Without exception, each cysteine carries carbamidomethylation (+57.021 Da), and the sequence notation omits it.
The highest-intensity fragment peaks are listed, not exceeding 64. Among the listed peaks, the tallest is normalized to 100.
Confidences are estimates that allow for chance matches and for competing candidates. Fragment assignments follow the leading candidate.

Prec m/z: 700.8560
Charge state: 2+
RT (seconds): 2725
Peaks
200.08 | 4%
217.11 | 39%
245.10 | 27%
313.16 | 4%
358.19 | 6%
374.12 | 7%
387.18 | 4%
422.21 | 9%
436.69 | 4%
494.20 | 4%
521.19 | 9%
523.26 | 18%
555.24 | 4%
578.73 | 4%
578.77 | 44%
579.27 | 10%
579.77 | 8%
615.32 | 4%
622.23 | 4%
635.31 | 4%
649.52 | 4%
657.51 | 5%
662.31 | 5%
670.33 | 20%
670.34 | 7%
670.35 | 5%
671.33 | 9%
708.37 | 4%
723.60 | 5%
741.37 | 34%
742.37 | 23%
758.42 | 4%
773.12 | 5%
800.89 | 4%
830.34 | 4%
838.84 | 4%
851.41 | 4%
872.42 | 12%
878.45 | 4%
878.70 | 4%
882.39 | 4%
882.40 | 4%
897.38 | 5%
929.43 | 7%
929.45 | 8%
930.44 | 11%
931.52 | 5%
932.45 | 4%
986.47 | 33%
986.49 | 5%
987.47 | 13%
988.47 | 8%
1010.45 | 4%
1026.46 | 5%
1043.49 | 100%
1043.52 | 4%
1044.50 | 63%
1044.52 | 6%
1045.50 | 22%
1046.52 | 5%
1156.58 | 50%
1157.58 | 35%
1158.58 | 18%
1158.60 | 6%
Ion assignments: y3 +FQK 422.21, y4 +T 523.26, y5 +F 670.33, y6 +A 741.37, y7 +M 872.42, y7^2+ 436.69, y8 +G 929.45, y9 +G 986.47, y10 +G 1043.49, y11 +I 1156.58, y11^2+ 578.77, y12^2+ +I 635.31, b2 +MI 245.10, b3 +I 358.19, b9 878.45, y10-NH3 1026.46, a2 217.11, a4 387.18, y11 iso1 1157.58
Top candidate: MIIGGGMAFTFQK
Estimated probability: 99%
Modifications: none | Precursor error: -1.3 ppm | Explained intensity: 56% | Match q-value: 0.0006 | Observed mass: 1399.697 Da | Stretches of unproven order: F11-K13

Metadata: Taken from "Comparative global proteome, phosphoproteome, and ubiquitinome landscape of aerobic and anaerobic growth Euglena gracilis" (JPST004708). Species: Euglena gracilis. Conditions of this sample: strain: NIES-48; material: cells; treatment: anaerobic (sealed, dark, no shaking, 2 days); medium: nitrogen-free modified Cramer-Myers medium pH 3.5; extract: K-epsilon-GG ubiquitin remnant peptide enrichment; method: timsTOF HT, 60 min gradient, DDA. Proteins were proteolysed with trypsin. Fragments were measured at unit resolution, so match them within 0.5 m/z.